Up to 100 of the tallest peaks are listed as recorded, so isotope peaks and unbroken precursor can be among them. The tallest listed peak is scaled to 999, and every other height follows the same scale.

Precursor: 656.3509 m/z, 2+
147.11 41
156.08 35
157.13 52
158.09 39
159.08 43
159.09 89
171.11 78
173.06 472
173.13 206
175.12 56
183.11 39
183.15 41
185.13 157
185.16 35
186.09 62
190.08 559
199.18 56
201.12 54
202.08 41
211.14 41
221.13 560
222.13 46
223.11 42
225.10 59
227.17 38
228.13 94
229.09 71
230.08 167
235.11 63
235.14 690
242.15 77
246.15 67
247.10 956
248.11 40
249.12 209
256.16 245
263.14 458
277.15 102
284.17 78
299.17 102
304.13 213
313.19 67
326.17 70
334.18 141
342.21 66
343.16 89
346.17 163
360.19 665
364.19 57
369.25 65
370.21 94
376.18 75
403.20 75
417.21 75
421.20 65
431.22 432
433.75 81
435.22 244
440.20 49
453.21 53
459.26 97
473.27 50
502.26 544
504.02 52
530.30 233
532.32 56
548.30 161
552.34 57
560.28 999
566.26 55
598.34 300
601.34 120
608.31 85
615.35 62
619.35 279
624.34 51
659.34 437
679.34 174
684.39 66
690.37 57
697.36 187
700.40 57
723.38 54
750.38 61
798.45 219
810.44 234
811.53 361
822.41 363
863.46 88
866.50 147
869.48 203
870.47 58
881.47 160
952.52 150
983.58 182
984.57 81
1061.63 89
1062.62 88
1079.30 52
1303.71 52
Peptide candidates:
- YVASYLLAALGGN	99%
Modifications: none; Calculated monoisotopic mass: 1310.6871 Da; Precursor mass error: +0.1 ppm; Matched intensity: 51%; Bonds covered: 9 of 12
Fragment assignments:
157.13,LA-CO internal
159.08,AS internal
171.11,VA internal
173.06,y2-NH3
185.13,LA internal
190.08,y2
199.18,LL-CO internal
227.17,LL internal
228.13,LGG internal
229.09,y3-H2O
230.08,y3-NH3
235.14,a2
242.15,ALG internal
247.10,y3
248.11,y3 isotope
256.16,LAA internal
263.14,b2
277.15,YL internal
299.17,ALGG internal
313.19,AALG internal
334.18,b3
343.16,y4-NH3
346.17,SYL-H2O internal
360.19,y4
364.19,SYL internal
369.25,LLAA internal
403.20,b4-H2O
421.20,b4
431.22,y5
435.22,ASYL internal
502.26,y6
566.26,b5-H2O
615.35,y7
679.34,b6-H2O
697.36,b6
810.44,b7
863.46,b8-H2O
881.47,b8
952.52,b9

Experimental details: Sample from Homo sapiens. Recorded for this sample: strain: HCT116; material: cells; treatment: doxorubicin and biotin; dose: doxorubicin 1 µM; biotin 50 µM; time: 24 h; medium: McCoy's 5A with dialyzed FBS; extract: streptavidin enrichment of biotinylated proteins. The proteins had been digested by trypsin. Note that the instrument was Q Exactive. Charge deconvolution was applied to those fragments whose charge was readable.